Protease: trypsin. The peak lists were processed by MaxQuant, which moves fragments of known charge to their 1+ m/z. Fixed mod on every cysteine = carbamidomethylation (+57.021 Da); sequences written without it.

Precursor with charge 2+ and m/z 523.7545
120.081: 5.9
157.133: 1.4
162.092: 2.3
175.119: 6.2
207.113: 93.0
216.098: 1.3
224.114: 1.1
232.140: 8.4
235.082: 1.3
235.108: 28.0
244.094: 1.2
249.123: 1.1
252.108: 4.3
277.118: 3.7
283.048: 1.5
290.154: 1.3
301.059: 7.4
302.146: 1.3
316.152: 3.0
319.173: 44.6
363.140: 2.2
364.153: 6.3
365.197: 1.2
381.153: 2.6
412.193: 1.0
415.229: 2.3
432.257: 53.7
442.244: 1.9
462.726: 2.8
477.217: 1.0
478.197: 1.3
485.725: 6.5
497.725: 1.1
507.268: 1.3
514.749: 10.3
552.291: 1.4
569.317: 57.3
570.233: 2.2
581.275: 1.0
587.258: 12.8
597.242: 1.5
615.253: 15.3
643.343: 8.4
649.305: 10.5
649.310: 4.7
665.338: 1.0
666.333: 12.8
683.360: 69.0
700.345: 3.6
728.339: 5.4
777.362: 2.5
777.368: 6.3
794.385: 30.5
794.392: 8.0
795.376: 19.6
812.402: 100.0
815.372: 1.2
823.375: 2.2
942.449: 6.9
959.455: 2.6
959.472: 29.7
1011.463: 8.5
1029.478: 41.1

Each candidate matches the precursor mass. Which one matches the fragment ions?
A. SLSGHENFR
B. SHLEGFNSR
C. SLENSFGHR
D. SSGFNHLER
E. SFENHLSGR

Answer E: SFENHLSGR.

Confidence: 99%
Annotated peaks: 812.402 = y7; 207.113 = a2; 683.360 = y6; 569.317 = y5; 432.257 = y4; 319.173 = y3; 959.472 = y8; 235.108 = b2; 795.376 = y7-NH3; 615.253 = b5; 666.333 = y6-NH3; 587.258 = a5; 514.749 = p-H2O++; 232.140 = y2; 794.392 = y7-H2O; 942.449 = y8-NH3; 364.153 = b3; 175.119 = y1; 120.081 = F immonium; 728.339 = b6; 252.108 = internal NH; 277.118 = internal FE; 700.345 = a6; 381.153 = internal ENH; 415.229 = y4-NH3; 363.140 = internal ENH-H2O; 597.242 = b5-H2O; 552.291 = y5-NH3; 302.146 = y3-NH3; 216.098 = internal EN-CO; 478.197 = b4; 244.094 = internal EN; 365.197 = internal NHL; 815.372 = b7; 224.114 = internal NH-CO; 249.123 = internal FE-CO